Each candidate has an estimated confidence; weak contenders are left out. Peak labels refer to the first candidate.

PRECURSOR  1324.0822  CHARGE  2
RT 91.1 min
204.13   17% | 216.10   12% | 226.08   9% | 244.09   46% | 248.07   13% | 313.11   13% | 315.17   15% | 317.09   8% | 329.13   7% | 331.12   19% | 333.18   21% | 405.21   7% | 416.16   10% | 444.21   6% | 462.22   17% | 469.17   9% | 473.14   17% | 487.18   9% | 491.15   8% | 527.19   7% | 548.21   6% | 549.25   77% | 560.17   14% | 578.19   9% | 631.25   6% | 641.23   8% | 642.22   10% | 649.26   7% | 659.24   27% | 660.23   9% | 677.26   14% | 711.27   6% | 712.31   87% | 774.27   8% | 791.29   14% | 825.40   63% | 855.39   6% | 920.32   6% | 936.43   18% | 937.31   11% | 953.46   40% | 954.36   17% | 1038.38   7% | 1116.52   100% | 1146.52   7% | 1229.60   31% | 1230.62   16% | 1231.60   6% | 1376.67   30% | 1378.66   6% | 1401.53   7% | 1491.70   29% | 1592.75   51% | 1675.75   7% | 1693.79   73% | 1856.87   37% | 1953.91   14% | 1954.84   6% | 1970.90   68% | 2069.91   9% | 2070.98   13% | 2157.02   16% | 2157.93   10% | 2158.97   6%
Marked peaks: y2+ +GK at 204.13; y3+ +E at 333.18; y4+ +E at 462.22; y5+ +S at 549.25; y6+ +Y at 712.31; y7+ +L at 825.40; y8+ +Q at 953.46; y9+ +Y at 1116.52; y10+ +I at 1229.60; y11+ +F at 1376.67; y12+ +D at 1491.70; y13+ +T at 1592.75; y14+ +T at 1693.79; y15+ +Y at 1856.87; y16+ +N at 1970.90; y18+ +SV at 2157.02; b2+ +NE at 244.09; b3+ +S at 331.12; b4+ +C(cam) at 491.15; b5+ +S at 578.19; b6+ +V at 677.26; b7+ +N at 791.29; b8+ +Y at 954.36; y3-H2O+ at 315.17; y4-H2O+ at 444.21; y8-NH3+ at 936.43; b2-H2O+ at 226.08; b3-H2O+ at 313.11; b4-H2O+ at 473.14; b5-H2O+ at 560.17; b6-H2O+ at 659.24; b6-NH3+ at 660.23; b7-NH3+ at 774.27; b9-NH3+ at 1038.38; b12-NH3+ at 1401.53; a2+ at 216.10; a6+ at 649.26; internal SC(cam) at 248.07; internal IYQ at 405.21
Best hit: NESC(cam)SVNYTTDFIYQLYSEEGK, firm, 99%
Molecular formula: C115H167N27O43S
Monoisotopic mass: 2646.1432 Da
Precursor error: +2.5 ppm
Bond coverage: 19 of 21
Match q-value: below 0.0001
Taxon: Mus musculus
Measured neutral mass: 2646.150 Da
Order not fixed by the main ion series: N1-E2, G21-K22

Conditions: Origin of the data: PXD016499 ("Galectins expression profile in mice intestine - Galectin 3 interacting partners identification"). The origin of the sample is Mus musculus. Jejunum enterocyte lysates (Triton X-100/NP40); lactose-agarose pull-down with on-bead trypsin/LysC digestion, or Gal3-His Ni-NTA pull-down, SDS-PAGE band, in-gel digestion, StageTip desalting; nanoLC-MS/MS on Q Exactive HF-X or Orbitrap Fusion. Sample details: strain: C57BL/6; material: jejunum enterocytes. The protease used was trypsin. Precursors were fragmented using HCD.